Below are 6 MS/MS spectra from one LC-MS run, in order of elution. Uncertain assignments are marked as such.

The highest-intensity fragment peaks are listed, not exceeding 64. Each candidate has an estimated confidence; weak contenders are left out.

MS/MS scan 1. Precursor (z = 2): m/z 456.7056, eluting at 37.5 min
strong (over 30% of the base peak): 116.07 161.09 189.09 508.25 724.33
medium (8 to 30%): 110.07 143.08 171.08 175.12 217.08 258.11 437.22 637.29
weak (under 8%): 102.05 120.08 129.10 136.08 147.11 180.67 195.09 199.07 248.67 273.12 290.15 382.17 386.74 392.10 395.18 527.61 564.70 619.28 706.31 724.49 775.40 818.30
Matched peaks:
102.05	immonium E
120.08	immonium F
161.09	a2
171.08	b2-H2O
175.12	y1
189.09	b2
199.07	int(SE-H2O)
217.08	int(SE)
258.11	b3-H2O
273.12	y2-NH3
290.15	y2
437.22	y3
508.25	y4
619.28	y5-H2O
637.29	y5
706.31	y6-H2O
724.33	y6
Best candidate: STSEAFDR
Certainty: 0.99
Elemental formula: C37H57N11O16
Protein's organism: Saccharomyces cerevisiae
Residues whose order the peaks leave open: S1-T2

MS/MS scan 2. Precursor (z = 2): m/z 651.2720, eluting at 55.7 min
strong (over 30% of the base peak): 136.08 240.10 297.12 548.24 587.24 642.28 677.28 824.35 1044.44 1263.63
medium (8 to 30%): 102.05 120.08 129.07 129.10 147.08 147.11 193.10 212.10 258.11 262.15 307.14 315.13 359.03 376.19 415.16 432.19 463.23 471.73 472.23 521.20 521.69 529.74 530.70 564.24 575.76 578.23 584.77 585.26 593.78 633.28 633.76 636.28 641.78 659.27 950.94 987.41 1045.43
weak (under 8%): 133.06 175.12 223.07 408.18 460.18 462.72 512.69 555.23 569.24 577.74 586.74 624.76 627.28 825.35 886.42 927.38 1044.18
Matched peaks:
102.05	a1
120.08	immonium F
136.08	immonium Y
175.12	y1
240.10	b2-H2O
258.11	b2
262.15	y2
297.12	b3-H2O
315.13	b3
376.19	y3
460.18	b4-H2O
548.24	y5
577.74	y10-H2O 2+
578.23	y10-NH3 2+
659.27	y6-H2O
677.28	y6
824.35	y7
987.41	y8
1044.44	y9
Best candidate: EQGYFEGN[Deamidated]NSR
Certainty: 0.95
Elemental formula: C54H76N16O22
Protein's organism: Saccharomyces cerevisiae
Residues whose order the peaks leave open: E1-Q2, G7-N8

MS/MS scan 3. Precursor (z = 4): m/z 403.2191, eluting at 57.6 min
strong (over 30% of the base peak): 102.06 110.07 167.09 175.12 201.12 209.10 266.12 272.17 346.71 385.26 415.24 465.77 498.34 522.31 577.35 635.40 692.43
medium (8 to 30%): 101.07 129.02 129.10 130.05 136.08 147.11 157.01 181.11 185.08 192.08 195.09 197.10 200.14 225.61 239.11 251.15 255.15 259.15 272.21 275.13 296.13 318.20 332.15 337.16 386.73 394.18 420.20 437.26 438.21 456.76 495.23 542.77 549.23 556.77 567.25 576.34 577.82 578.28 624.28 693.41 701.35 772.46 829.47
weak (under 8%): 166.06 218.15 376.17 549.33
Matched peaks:
101.07	immonium Q
102.06	immonium E
110.07	immonium H
175.12	y1
181.11	a2
209.10	b2
251.15	int(HL)
255.15	y2-NH3
266.12	int(HQ)
272.17	y2
275.13	b5-H2O 2+
296.13	int(TH[Carbamidomethyl])
318.20	y5 2+
332.15	int(H[Carbamidomethyl]H)
337.16	b3
385.26	y3
415.24	y6 2+
420.20	b4-H2O
438.21	b4
456.76	y7-H2O 2+
465.77	y7 2+
498.34	y4
522.31	y8 2+
556.77	b9 2+
567.25	b5
577.82	y9-H2O 2+
635.40	y5
Best candidate: AHQTELTH[Carbamidomethyl]HLLPR
Certainty: 0.50
Close rivals: AHQTELTHH[Carbamidomethyl]LLPR - 0.20
Positional isomers that this scan does not fully resolve.

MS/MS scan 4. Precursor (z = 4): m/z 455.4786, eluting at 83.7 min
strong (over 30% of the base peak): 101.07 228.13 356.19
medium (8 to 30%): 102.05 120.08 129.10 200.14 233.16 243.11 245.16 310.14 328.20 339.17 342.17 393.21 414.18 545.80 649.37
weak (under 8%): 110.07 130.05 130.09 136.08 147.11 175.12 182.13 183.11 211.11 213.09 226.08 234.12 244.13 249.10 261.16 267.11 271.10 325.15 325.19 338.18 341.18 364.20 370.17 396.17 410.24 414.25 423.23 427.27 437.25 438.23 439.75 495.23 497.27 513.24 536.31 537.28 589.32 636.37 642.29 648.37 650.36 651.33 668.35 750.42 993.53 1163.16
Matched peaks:
102.05	a1
110.07	immonium H
120.08	immonium F
129.10	y1-H2O
130.09	y1-NH3
147.11	y1
249.10	b2-H2O
267.11	b2
310.14	y2
364.20	y9 3+
393.21	y10 3+
396.17	b3-H2O
414.18	b3
423.23	y3
439.75	y7 2+
495.23	b4-H2O
497.27	y8 2+
513.24	b4
536.31	y4
537.28	y9-NH3 2+
545.80	y9 2+
589.32	y10 2+
642.29	b5
651.33	y5
750.42	y6
993.53	y8
Best candidate: EHFVESPDKVDLIM[Dioxidation]K
Certainty: 0.90
Elemental formula: C80H127N19O27S
Protein's organism: Saccharomyces cerevisiae
Residues whose order the peaks leave open: E1-H2

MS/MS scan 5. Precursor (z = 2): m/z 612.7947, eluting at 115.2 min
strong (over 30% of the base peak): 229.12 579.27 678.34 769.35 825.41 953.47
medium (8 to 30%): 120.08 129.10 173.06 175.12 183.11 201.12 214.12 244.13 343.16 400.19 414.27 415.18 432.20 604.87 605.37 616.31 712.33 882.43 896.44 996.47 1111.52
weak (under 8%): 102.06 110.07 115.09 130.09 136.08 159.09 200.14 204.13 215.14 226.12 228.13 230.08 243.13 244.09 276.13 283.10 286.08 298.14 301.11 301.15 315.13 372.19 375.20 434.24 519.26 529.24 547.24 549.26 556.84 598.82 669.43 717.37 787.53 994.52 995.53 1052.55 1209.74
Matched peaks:
120.08	immonium F
173.06	b2
175.12	y1
214.12	int(GVG)
228.13	int(VGA)
244.13	a3
276.13	int(GAF)
372.19	a5
375.20	int(VGAF)
400.19	b5
415.18	y3-NH3
432.20	y3
529.24	b6-H2O
579.27	y4
678.34	y5
825.41	y6
896.44	y7
953.47	y8
Best candidate: N[Deamidated]GVGAFVFPC[Carbamidomethyl]R
Certainty: 0.98
Elemental formula: C55H81N15O15S
Protein's organism: Saccharomyces cerevisiae
Residues whose order the peaks leave open: N1-G2, P9-C10

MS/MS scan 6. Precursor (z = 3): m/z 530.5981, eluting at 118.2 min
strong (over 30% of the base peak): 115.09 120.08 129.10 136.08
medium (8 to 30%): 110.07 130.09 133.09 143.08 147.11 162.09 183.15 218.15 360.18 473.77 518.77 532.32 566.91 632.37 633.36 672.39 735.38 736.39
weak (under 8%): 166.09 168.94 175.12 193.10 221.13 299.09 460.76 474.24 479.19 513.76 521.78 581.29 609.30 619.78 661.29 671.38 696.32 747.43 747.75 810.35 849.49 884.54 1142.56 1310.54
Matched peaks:
115.09	a2
120.08	immonium F
129.10	y1-H2O
130.09	y1-NH3
136.08	immonium Y
143.08	b2
147.11	y1
218.15	y2
518.77	y9 2+
581.29	y5
696.32	y6
810.35	y7
Best candidate: AAFTYLINDPELAK, carrying an aluminium ion in place of three protons (+23.958 Da) at an undetermined site
Certainty: 0.90
Protein's organism: Saccharomyces cerevisiae

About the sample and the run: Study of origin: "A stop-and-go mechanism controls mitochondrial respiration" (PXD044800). The sample was sourced from Saccharomyces cerevisiae. Mitochondria solubilised in digitonin for blue-native PAGE slices, or in Laemmli buffer for SDS-PAGE sections; in-gel tryptic digestion; nano-LC C18 reversed phase; Orbitrap Exploris 480, positive mode, data-dependent HCD MS/MS, label-free. Sample conditions: material: mitochondria. The protease used was trypsin. The mass spectrometer was Orbitrap Exploris 480.